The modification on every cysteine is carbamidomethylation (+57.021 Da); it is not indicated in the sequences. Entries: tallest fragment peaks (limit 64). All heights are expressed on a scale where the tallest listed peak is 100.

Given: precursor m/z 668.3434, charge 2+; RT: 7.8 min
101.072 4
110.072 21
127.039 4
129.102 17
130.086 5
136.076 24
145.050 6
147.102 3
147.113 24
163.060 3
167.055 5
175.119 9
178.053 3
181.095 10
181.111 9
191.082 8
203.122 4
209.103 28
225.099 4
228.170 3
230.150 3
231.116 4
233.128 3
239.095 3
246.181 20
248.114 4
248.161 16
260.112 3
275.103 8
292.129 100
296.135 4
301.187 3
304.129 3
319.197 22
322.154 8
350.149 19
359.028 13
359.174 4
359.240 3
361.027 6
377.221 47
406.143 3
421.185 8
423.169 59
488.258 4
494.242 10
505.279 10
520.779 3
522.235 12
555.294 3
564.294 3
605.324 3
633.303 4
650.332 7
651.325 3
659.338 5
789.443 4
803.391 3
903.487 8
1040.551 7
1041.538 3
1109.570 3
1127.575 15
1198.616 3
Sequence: HASHNTSLEAIR
Assignment confidence: 0.99
Elemental formula: C55H90N20O19 | Monoisotopic mass: 1334.6691 Da | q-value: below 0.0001 | Protein: Uncharacterized protein (CHLRE_02g091900v5, A0A2K3E1D8) | Residues: 55-66 | Stretches of unproven order: T6-E9, A10-I11
Fragment ions:
| m/z | ion |
|---|---|
| 110.072 | imm. H |
| 175.119 | y1 |
| 181.111 | a2 |
| 209.103 | b2 |
| 296.135 | b3 |
| 359.240 | y3 |
| 520.779 | y9++ |
| 555.294 | y10-H2O++ |
| 564.294 | y10++ |
| 659.338 | prec-H2O++ |
| 789.443 | y7 |
| 903.487 | y8 |
| 1040.551 | y9 |
| 1109.570 | y10-H2O |
| 1127.575 | y10 |
| 1198.616 | y11 |

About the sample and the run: The origin of the sample is Chlamydomonas reinhardtii. Experimental condition: strain: 21gr (CC-1690, mt+); genotype: wild type; material: cilia. The peptides result from digestion with trypsin. Measured on Q Exactive HF (HCD).